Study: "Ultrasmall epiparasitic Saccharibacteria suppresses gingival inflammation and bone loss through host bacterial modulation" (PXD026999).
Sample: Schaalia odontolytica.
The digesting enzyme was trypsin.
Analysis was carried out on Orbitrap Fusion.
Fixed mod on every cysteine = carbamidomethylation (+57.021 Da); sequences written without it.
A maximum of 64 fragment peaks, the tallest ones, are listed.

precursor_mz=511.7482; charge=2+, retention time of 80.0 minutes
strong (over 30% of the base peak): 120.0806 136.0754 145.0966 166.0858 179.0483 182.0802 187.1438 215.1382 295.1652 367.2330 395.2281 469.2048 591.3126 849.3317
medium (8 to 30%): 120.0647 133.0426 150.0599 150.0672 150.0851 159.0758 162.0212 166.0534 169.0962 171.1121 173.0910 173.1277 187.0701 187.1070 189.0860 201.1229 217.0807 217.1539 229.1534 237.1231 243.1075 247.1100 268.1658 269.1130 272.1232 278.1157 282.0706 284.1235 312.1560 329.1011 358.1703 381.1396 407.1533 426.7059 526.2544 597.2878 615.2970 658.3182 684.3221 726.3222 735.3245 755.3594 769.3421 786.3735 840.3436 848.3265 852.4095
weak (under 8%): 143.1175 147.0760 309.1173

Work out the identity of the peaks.
166.09 y1
237.12 y2
173.09 b2
358.17 b4
658.32 b7
786.37 b8
526.25 b6-18
769.34 b8-17
145.10 a2
120.08 immonium F

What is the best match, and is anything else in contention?
1. ATGQSVNQAF: high

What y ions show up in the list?
y1 and y2.